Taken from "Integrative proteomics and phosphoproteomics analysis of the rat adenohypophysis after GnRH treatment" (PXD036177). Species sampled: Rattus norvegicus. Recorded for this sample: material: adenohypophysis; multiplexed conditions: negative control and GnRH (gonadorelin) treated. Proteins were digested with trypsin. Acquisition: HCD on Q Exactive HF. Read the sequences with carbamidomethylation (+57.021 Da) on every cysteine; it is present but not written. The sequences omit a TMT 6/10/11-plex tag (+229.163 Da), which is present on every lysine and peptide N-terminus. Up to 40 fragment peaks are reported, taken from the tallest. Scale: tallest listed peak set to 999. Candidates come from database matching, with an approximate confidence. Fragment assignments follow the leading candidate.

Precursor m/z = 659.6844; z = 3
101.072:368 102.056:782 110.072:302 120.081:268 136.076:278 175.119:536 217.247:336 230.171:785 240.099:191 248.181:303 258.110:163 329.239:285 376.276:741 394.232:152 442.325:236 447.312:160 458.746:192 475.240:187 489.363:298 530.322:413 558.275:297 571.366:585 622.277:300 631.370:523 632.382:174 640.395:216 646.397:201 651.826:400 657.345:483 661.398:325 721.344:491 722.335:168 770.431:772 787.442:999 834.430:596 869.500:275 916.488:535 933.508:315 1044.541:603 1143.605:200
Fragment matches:
175.119 y1 +R
475.240 y3 +YH
622.277 y4 +M(ox)
721.344 y5 +V
834.430 y6 +L
933.508 y7 +V
329.239 b1 +V
442.325 b2 +L
571.366 b3 +E
787.442 b5 +SE
916.488 b6 +E
1044.541 b7 +Q
1143.605 b8 +V
558.275 y4-CH4SO
657.345 y5-CH4SO
770.431 y6-CH4SO
869.500 y7-CH4SO
458.746 y7-NH3++
640.395 b4-H2O
240.099 EQ-H2O internal
258.110 EQ internal
101.072 immonium Q
102.056 immonium E
110.072 immonium H
136.076 immonium Y
230.171 whole tag
Proposed sequence: VLESEEQVLVM(ox)YHR (near certain)
Mods: oxidation on M11
Chemical formula: C84[13C]4H142N21[15N]O27S
Calculated mass: 1976.0240 Da
Share of listed intensity explained: 71%
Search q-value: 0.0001